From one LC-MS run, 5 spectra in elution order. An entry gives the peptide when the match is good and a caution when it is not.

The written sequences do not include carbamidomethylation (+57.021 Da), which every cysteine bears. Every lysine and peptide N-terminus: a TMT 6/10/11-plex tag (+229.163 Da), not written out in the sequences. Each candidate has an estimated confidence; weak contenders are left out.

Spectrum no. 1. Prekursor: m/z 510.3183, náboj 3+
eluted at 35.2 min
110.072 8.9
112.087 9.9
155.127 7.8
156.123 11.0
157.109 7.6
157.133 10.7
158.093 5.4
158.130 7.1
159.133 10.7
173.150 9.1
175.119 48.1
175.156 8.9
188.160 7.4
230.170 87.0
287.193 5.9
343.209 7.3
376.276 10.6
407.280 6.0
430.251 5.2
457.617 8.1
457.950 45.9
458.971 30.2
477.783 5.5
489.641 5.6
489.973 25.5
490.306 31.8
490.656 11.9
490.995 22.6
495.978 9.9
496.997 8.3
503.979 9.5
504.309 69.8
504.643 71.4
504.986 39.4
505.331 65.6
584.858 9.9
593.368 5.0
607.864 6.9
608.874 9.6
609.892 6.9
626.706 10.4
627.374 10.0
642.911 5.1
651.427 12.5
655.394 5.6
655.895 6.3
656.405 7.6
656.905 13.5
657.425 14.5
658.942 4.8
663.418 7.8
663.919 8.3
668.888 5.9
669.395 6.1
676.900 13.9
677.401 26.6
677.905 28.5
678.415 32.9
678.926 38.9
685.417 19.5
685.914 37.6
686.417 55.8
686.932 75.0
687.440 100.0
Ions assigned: 230.170 tag ion, 504.643 p-17^3 M+1, 504.309 p-17^3, 175.119 y(1), 584.858 b(6)-17^2, 112.087 Imm-R-17, 503.979 p-18^3, 157.109 y(1)-18, 343.209 y(3), 407.280 y(5)^2, 158.093 y(1)-17, 430.251 b(2), 593.368 b(6)^2
Candidates, best first: {"AERELKPAR selected as M+1": 0.45}

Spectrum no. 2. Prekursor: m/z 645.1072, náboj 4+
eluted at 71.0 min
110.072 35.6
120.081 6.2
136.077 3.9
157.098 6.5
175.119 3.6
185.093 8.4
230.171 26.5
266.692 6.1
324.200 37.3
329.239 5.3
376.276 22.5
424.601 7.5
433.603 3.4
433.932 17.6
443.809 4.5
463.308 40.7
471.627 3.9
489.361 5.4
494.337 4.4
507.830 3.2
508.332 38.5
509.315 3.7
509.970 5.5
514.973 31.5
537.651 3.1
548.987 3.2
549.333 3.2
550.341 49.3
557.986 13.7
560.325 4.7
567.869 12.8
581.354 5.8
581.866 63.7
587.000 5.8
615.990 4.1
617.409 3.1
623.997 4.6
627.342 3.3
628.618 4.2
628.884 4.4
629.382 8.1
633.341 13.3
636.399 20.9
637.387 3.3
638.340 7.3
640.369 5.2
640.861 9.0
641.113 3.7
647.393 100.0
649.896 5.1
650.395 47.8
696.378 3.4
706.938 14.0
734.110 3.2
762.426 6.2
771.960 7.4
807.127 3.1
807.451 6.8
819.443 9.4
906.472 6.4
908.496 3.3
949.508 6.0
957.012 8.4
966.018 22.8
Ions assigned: none
Candidates, best first: none found

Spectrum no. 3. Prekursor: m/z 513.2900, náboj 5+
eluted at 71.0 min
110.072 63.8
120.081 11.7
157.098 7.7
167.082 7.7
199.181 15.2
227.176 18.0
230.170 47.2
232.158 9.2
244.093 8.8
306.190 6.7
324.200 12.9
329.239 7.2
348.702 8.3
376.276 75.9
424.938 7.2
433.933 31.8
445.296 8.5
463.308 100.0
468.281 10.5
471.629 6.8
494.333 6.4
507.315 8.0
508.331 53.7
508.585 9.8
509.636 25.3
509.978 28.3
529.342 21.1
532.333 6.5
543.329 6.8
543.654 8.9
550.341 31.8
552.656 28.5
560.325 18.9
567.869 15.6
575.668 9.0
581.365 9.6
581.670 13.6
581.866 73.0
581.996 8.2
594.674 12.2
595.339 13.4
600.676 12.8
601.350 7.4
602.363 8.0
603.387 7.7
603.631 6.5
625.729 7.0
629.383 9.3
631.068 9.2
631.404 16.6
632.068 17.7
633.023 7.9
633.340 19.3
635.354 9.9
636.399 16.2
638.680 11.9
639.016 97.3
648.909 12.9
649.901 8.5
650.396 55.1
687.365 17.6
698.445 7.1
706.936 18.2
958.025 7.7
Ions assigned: 463.308 y(2), 639.016 b(13)^3, 376.276 y(1), 581.866 b(6)^2, 110.072 Imm-H, 650.396 b(7)^2, 508.331 b(5)^2, 230.170 tag ion, 550.341 y(3), 433.933 b(7)^3, 552.656 b(10)^3, 706.936 b(8)^2, 581.670 b(11)^3, 324.200 y(4)^2, 600.676 b(12)^3, 120.081 Imm-F, 629.383 y(4)-18, 232.158 y(2)^2, 244.093 internal NE, 445.296 y(2)-18, 958.025 b(13)^2, 329.239 b(1), 471.629 b(8)^3, 532.333 y(3)-18
Candidates, best first: {"VLSKEFHLNESGDPSSK selected as M+1": 0.99}
Formula: C105[13C]12H188N25[15N]3O35 | Monoisotopic mass: 2560.4106 Da | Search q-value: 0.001 | Residues the ladder does not order: L2-E5, N9-E10

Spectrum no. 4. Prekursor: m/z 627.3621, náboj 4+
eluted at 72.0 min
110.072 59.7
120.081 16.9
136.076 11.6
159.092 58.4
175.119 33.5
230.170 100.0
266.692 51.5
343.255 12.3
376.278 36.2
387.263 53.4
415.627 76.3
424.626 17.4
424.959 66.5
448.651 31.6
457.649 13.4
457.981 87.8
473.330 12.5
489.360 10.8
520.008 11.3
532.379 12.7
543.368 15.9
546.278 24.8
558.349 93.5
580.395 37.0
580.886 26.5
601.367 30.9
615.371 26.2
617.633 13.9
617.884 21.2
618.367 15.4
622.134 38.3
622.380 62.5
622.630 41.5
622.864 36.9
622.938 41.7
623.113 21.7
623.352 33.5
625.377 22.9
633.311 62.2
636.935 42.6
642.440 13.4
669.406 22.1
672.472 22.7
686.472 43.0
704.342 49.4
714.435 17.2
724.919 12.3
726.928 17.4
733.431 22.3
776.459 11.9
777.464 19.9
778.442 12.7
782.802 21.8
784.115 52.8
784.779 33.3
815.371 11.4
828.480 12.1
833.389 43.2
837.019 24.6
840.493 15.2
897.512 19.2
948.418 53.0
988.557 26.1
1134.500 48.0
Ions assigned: 230.170 tag ion, 558.349 b(8)^3, 457.981 b(6)^3, 424.959 b(5)^3, 633.311 y(5), 159.092 Imm-W, 387.263 b(4)^3, 948.418 y(8), 704.342 y(6), 1134.500 y(9), 833.389 y(7), 686.472 b(6)^2, 636.935 b(5)^2, 580.395 b(4)^2, 175.119 y(1), 601.367 b(9)^3, 546.278 y(4), 837.019 b(8)^2, 815.371 y(7)-18, 520.008 b(7)^3
Candidates, best first: {"KKTNLVWDEASGQWR selected as M+1": 0.99}
Formula: C105[13C]12H184N27[15N]3O30 | Monoisotopic mass: 2504.4108 Da | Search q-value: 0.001 | Residues the ladder does not order: K1-N4, G12-W14

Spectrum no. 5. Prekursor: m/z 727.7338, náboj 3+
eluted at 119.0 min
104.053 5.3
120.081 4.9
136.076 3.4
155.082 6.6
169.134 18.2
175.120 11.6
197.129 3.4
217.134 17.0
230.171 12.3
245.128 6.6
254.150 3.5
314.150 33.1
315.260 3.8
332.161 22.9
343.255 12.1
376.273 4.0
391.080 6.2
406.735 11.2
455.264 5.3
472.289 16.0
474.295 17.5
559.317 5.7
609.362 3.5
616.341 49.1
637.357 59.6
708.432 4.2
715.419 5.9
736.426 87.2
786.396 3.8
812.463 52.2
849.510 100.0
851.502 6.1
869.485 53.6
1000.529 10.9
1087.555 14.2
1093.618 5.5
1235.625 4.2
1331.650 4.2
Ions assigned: 849.510 b(5), 736.426 b(4), 637.357 b(3), 869.485 y(9), 812.463 y(8), 616.341 y(6), 314.150 internal PFS-18, 332.161 internal PFS, 169.134 internal PV-28, 474.295 b(2), 472.289 y(4), 1087.555 y(11), 230.171 tag ion, 343.255 b(1), 175.120 y(1), 406.735 y(8)^2, 1000.529 y(10), 245.128 y(2)-17, 155.082 internal GP, 715.419 y(7), 559.317 y(5), 1093.618 b(7), 104.053 Imm-M, 455.264 y(4)-17, 120.081 Imm-F, 708.432 a(4), 315.260 a(1), 609.362 a(3), 254.150 internal GPV, 197.129 internal PV, 136.076 Imm-Y
Candidates, best first: {"IMYVLPFSMGPVGSPLSR selected as M+1": 0.99}
Formula: C98[13C]4H163N22[15N]O25S2 | Monoisotopic mass: 2179.1736 Da | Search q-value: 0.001 | Residues the ladder does not order: P6-F7, P15-S17

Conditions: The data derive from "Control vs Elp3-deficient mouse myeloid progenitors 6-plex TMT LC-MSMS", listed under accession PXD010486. The sample is from Mus musculus. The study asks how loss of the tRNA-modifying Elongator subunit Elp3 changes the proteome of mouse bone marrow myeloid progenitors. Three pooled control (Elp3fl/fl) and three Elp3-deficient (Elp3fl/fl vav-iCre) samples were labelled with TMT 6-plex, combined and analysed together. Experimental condition: material: bone marrow myeloid progenitor cells (Lineage- Sca1- Kit+); genotypes mixed: control (Elp3 floxed) and Elp3-deficient (Elp3 floxed vav-iCre), 3 each. Proteolysis: trypsin. The experiment used Q Exactive as its mass spectrometer.